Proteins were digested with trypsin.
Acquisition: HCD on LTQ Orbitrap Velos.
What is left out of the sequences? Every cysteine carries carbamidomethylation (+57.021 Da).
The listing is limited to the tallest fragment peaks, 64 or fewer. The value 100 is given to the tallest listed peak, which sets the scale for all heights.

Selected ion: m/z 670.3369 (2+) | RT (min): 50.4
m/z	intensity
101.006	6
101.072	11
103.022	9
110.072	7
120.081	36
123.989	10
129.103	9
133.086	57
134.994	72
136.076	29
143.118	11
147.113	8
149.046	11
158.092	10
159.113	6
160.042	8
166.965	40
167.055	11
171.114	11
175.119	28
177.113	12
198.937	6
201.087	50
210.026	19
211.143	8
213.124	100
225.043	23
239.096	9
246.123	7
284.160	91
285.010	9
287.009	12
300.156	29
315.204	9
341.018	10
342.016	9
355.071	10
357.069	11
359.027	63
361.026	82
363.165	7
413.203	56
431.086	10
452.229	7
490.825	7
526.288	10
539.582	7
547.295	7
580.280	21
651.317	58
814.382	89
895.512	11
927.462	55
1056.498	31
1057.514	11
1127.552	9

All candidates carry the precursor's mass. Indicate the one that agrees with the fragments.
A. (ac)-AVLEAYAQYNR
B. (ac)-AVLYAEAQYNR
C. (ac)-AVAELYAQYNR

(ac)-AVAELYAQYNR (C).

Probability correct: 99%
Explained peaks: immonium Q 101.072, immonium Y 136.076, int VA-CO 143.118, y(1)-NH3 158.092, int VA 171.114, y(1) 175.119, int AE 201.087, b(2) 213.124, b(3) 284.160, int VAE 300.156, int YAQ 363.165, b(4) 413.203, y(3) 452.229, b(5) 526.288, y(4) 580.280, y(5) 651.317, y(6) 814.382, y(7) 927.462, y(8) 1056.498, y(9) 1127.552